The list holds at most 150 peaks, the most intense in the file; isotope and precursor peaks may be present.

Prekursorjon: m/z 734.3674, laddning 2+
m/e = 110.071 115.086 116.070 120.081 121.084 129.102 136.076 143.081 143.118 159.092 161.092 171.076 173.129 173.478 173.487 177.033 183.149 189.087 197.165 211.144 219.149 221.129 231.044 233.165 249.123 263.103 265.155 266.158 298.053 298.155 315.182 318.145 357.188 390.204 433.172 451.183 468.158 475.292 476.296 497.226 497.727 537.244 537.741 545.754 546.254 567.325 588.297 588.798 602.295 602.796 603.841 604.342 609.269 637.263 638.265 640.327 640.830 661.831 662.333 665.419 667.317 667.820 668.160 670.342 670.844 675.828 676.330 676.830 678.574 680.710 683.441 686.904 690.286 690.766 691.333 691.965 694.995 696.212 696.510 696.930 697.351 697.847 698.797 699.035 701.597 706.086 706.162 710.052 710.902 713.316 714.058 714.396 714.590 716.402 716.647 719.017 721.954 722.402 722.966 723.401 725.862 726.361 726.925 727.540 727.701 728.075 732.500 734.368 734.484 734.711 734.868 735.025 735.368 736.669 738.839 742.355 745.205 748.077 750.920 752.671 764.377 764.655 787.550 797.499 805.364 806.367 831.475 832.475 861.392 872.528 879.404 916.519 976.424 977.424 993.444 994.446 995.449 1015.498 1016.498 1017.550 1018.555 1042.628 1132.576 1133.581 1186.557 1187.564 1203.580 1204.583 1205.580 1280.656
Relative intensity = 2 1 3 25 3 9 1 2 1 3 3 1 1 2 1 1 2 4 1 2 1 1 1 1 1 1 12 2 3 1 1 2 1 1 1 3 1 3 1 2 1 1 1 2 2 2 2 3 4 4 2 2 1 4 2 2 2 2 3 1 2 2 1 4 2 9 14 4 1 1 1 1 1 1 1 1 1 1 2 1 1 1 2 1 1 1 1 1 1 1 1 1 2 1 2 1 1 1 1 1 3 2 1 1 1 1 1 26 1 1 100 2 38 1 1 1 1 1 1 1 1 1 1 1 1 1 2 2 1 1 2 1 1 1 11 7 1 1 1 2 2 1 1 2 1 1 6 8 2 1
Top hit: STFDWKNNPLFV (near certain, 99%)
Modifications: none; Molecular formula: C70H98N16O19; Calculated mass: 1466.7194 Da; Explained intensity: 43%; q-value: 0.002; Measured neutral mass: 1466.720 Da; Order not fixed by the main ion series: S1-T2, K6-N7
Ions assigned: 265.155 (y2) | 475.292 (y4) | 831.475 (y7) | 1017.550 (y8) | 1132.576 (y9) | 640.327 (y10(2+)) | 189.087 (b2) | 451.183 (b4) | 637.263 (b5) | 879.404 (b7) | 993.444 (b8) | 497.226 (b8(2+)) | 545.754 (b9(2+)) | 1203.580 (b10) | 602.295 (b10(2+)) | 675.828 (b11(2+)) | 171.076 (b2-H2O) | 318.145 (b3-H2O) | 433.172 (b4-H2O) | 861.392 (b7-H2O) | 976.424 (b8-NH3) | 537.244 (b9-NH3(2+)) | 1186.557 (b10-NH3) | 667.317 (b11-NH3(2+)) | 161.092 (a2) | 609.269 (a5) | 734.368 (precursor(2+)) | 183.149 (internal PL-CO) | 211.144 (internal PL) | 221.129 (internal TF-CO) | 249.123 (internal TF) | 263.103 (internal FD) | 315.182 (internal WK) | 357.188 (internal KNN) | 120.081 (imm(F)) | 159.092 (imm(W)) | 121.084 (imm(F) iso1) | 266.158 (y2 iso1) | 476.296 (y4 iso1) | 497.727 (b8(2+) iso1) | 537.741 (b9-NH3(2+) iso1) | 602.796 (b10(2+) iso1) | 638.265 (b5 iso1) | 640.830 (y10(2+) iso1) | 667.820 (b11-NH3(2+) iso1) | 676.330 (b11(2+) iso1) | 676.830 (b11(2+) iso2) | 832.475 (y7 iso1) | 977.424 (b8-NH3 iso1) | 994.446 (b8 iso1) | 995.449 (b8 iso2) | 1018.555 (y8 iso1) | 1187.564 (b10-NH3 iso1) | 1204.583 (b10 iso1) | 1205.580 (b10 iso2)

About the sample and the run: The sample derives from Homo sapiens. The sample: run type: fraction series; strain: SK-N-MC expressing HLA-A*02:01; material: cells; health: Ewing sarcoma; treatment: interferon gamma; dose: 100 IU/mL; time: 24 h; extract: HLA class I peptides (bb7.2 immunoprecipitation); fraction: 4. The peptides under study were measured in the absence of a protease digestion step. The spectra come from Orbitrap Fusion, and fragmentation was by HCD.